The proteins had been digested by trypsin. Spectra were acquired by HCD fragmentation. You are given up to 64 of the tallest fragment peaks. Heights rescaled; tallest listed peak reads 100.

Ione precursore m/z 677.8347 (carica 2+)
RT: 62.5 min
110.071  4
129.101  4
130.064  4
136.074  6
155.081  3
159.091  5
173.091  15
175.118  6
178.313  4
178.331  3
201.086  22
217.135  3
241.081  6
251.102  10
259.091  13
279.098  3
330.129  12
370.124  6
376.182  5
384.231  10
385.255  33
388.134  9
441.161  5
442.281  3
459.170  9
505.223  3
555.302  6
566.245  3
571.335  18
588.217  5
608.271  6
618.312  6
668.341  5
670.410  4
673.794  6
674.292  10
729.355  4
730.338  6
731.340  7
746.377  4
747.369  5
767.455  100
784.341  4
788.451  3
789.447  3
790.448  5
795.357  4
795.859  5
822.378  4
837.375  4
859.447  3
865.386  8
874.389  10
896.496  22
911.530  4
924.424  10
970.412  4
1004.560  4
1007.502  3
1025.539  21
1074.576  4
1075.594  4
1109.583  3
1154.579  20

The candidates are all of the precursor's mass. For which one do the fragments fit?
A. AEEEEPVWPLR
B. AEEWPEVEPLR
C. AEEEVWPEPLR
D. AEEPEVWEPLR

A
b and y ions matched: 14 for A, 7 for B, 9 for C and 7 for D.

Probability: 99%
Ions assigned: 767.455: y6; 385.255: y3; 201.086: b2; 896.496: y7; 1025.539: y8; 1154.579: y9; 571.335: y4; 173.091: a2; 259.091: EE internal; 330.129: b3; 384.231: y6^2; 459.170: b4; 388.134: EEE internal; 370.124: EEE-H2O internal; 241.081: EE-H2O internal; 175.118: y1; 441.161: b4-H2O; 159.091: immonium W; 588.217: b5; 970.412: b8; 784.341: b7